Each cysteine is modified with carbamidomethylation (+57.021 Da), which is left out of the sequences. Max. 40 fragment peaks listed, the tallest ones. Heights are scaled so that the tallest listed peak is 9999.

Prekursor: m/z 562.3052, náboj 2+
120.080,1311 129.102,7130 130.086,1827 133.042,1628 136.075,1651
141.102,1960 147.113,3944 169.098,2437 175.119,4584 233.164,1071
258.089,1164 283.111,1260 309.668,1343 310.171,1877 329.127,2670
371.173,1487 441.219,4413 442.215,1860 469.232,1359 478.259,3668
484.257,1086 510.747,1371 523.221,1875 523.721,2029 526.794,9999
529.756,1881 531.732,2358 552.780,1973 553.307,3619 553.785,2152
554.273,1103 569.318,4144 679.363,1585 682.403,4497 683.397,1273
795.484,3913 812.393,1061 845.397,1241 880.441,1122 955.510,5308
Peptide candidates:
  APCLLKHER	99%
Chemical formula: C48H82N16O13S; Theoretical neutral mass: 1122.5968 Da; Error: -0.8 ppm; Intensity explained: 61%; Measured neutral mass: 1122.596 Da
Peak labels:
120.080,1311(?) 129.102,7130(?) 130.086,1827(?) 133.042,1628(C(cam) immonium) 136.075,1651(?)
141.102,1960(a(2)) 147.113,3944(?) 169.098,2437(b(2)) 175.119,4584(y(1)) 233.164,1071(?)
258.089,1164(int PC) 283.111,1260(?) 309.668,1343(?) 310.171,1877(?) 329.127,2670(b(3))
371.173,1487(int PCL) 441.219,4413(y(3)) 442.215,1860(b(4)) 469.232,1359(?) 478.259,3668(y(7)++)
484.257,1086(int PCLL) 510.747,1371(?) 523.221,1875(?) 523.721,2029(?) 526.794,9999(y(8)++)
529.756,1881(?) 531.732,2358(?) 552.780,1973(?) 553.307,3619(precursor-H2O++) 553.785,2152(precursor-NH3++)
554.273,1103(?) 569.318,4144(y(4)) 679.363,1585(?) 682.403,4497(y(5)) 683.397,1273(b(6))
795.484,3913(y(6)) 812.393,1061(?) 845.397,1241(?) 880.441,1122(?) 955.510,5308(y(7))

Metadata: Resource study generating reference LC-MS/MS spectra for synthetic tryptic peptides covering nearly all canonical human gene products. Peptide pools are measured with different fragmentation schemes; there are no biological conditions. Experimental condition: run type: standard. Which fragmentation method? HCD. Material: synthetic peptides.